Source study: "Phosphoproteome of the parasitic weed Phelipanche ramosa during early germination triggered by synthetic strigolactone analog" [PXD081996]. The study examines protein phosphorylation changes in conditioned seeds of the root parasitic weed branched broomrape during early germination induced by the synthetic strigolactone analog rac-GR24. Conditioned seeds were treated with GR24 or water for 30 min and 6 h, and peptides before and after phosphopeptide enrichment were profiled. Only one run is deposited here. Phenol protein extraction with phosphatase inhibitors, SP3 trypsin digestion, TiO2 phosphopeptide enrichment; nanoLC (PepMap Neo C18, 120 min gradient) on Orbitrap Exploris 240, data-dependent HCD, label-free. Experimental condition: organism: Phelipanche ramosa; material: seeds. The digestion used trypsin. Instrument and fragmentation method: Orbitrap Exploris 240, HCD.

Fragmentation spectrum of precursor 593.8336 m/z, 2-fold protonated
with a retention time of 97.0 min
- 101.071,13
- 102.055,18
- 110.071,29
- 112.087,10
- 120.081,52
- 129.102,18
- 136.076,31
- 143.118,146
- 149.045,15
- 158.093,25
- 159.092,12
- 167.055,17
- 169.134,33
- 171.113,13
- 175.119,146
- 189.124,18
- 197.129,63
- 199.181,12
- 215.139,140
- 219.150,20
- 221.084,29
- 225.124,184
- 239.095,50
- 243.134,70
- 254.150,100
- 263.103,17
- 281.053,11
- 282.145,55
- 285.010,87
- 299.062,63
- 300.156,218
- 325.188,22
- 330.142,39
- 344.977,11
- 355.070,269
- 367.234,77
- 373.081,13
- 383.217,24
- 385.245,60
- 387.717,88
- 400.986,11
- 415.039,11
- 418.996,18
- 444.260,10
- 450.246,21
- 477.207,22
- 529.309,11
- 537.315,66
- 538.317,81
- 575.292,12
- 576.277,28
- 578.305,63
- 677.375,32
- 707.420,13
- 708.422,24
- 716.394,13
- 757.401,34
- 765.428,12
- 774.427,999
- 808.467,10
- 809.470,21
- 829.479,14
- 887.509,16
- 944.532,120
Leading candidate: ELGIPVQFQR (high)
Mass error: +1.7 ppm | Share of listed intensity explained: 67% | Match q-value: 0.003
Annotation: y1 = 175.119, y3 = 450.246, y4 = 578.305, y5 = 677.375, y6 = 774.427, y6²⁺ = 387.717, y7 = 887.509, y7²⁺ = 444.260, y8 = 944.532, y9²⁺ = 529.309, b2 = 243.134, b3 = 300.156, y1-NH3 = 158.093, y6-NH3 = 757.401, b2-H2O = 225.124, b3-H2O = 282.145, a1 = 102.055, a2 = 215.139, internal LG-CO = 143.118, internal PV-CO = 169.134, internal LG = 171.113, internal PV = 197.129, internal PVQ = 325.188, internal GIPV = 367.234, imm(Q) = 101.071, imm(R-NH3) = 112.087, imm(F) = 120.081